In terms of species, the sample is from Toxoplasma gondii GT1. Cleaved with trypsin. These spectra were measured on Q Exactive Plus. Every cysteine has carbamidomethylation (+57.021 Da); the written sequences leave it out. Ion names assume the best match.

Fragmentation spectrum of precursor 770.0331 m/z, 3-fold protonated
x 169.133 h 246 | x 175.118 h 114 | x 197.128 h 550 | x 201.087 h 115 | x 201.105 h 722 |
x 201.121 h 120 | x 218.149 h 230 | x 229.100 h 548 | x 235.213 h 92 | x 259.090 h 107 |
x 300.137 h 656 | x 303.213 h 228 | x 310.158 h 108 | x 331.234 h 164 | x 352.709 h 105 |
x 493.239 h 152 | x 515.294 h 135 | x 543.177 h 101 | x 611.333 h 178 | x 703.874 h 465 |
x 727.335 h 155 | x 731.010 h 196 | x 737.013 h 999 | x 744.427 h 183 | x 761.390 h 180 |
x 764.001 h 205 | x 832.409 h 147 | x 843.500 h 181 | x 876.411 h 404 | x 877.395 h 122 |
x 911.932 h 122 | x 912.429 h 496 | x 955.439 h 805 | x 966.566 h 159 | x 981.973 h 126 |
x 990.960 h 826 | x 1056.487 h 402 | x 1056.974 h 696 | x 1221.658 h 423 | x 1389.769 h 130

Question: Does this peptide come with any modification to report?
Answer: None.

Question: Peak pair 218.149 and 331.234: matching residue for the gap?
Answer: Measured gap 113.085 versus residue mass 113.084: a match to leucine or isoleucine (L/I).

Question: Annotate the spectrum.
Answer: 169.13 -> a2+ | 197.13 -> b2+ | 201.09 -> int(AE) | 201.11 -> int(PM-CO) | 201.12 -> y2-NH3+ | 218.15 -> y2+ | 229.10 -> int(PM) | 300.14 -> int(PMA) | 310.16 -> b3-H2O+ | 331.23 -> y3+ | 611.33 -> y12++ | 703.87 -> y14++ | 737.01 -> y22+++ | 744.43 -> y7+ | 761.39 -> y15++ | 843.50 -> y8+ | 876.41 -> y17++ | 911.93 -> y18++ | 955.44 -> y19++ | 981.97 -> y20-H2O++ | 990.96 -> y20++ | 1056.49 -> y21++ | 1221.66 -> y12+

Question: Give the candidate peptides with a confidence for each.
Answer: VPMASADDDGQGPSHVVNAELAK
Confidence: almost certain
Could also be: none